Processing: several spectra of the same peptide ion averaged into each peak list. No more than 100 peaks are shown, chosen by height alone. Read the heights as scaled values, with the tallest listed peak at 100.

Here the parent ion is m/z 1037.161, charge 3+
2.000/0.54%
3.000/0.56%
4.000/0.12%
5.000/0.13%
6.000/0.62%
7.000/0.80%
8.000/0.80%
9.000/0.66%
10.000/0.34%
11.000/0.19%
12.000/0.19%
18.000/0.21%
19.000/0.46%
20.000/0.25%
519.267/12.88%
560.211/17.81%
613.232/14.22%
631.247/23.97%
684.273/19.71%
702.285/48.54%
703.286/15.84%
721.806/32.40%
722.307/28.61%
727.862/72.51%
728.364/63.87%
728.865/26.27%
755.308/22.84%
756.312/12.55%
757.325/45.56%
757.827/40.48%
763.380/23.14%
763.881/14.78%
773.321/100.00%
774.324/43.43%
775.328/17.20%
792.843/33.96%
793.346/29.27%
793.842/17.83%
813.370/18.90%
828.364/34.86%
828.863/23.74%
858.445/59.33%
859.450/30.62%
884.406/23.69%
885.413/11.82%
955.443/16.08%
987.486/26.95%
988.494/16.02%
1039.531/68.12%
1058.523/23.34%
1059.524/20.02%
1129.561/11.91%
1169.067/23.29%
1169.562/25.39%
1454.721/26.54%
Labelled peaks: 519.267 -> y5 | 858.445 -> y8 | 987.486 -> y9 | 1058.523 -> y10 | 1129.561 -> y11 | 1454.721 -> y14 | 727.862 -> y14 2+ | 763.380 -> y15 2+ | 1169.067 -> y24 2+ | 560.211 -> b5 | 631.247 -> b6 | 702.285 -> b7 | 773.321 -> b8 | 613.232 -> b6-H2O | 684.273 -> b7-H2O | 755.308 -> b8-H2O | 703.286 -> b7 isotope | 728.364 -> y14 2+ isotope | 728.865 -> y14 2+ 2nd isotope | 756.312 -> b8-H2O isotope | 763.881 -> y15 2+ isotope | 774.324 -> b8 isotope | 775.328 -> b8 2nd isotope | 859.450 -> y8 isotope | 988.494 -> y9 isotope | 1059.524 -> y10 isotope | 1169.562 -> y24 2+ isotope
Top candidate: EAETEAAAPAAETEAAAAPVEAAEPEIAAETK [strong]
Modified residues: none
Elemental formula: C131H209N33O54
Theoretical neutral mass: 3108.4623 Da
Explained intensity: 65%
Order not shown by the fragments: E1-E5, P9-A17, P19-E21, P25-I27, A28-K32

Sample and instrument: The origin of the sample is Zea mays. The peptide ions were fragmented by CID.